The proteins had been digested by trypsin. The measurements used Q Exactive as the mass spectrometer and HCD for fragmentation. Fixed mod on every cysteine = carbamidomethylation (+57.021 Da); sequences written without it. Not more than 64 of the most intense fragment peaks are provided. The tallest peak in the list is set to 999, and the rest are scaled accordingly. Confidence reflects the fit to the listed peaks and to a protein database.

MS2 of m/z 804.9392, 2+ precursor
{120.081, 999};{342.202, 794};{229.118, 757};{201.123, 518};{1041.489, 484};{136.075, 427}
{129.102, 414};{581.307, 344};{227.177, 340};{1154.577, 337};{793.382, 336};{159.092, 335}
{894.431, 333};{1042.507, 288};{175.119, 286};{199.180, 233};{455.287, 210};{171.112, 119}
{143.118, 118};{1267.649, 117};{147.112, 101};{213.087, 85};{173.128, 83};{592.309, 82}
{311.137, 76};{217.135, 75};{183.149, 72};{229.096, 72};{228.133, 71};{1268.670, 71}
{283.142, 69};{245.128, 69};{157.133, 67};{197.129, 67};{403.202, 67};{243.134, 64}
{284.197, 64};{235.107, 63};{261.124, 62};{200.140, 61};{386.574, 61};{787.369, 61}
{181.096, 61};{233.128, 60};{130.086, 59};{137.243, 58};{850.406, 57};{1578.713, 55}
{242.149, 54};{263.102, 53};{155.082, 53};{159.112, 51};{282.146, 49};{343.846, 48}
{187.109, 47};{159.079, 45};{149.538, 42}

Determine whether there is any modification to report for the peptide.
The answer is no.

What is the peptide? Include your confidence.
{"DIIILFTPDFTASR": "99%"}

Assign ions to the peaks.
{"120.081": "imm. F", "175.119": "y_1", "199.180": "II-CO internal", "201.123": "a_2", "213.087": "PD internal", "227.177": "II internal", "229.118": "b_2", "235.107": "DF-CO internal", "245.128": "y_2-NH3", "263.102": "DF internal", "342.202": "b_3", "455.287": "b_4", "581.307": "y_5", "793.382": "y_7", "894.431": "y_8", "1041.489": "y_9", "1154.577": "y_10", "1267.649": "y_11"}

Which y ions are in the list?
y1, y5, y7, y8, y9, y10 and y11.

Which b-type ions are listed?
b2, b3 and b4.

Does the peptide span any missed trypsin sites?
No site was missed.

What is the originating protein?
Transmembrane protein 131 (TMEM131, Q92545), residues 1063 to 1076.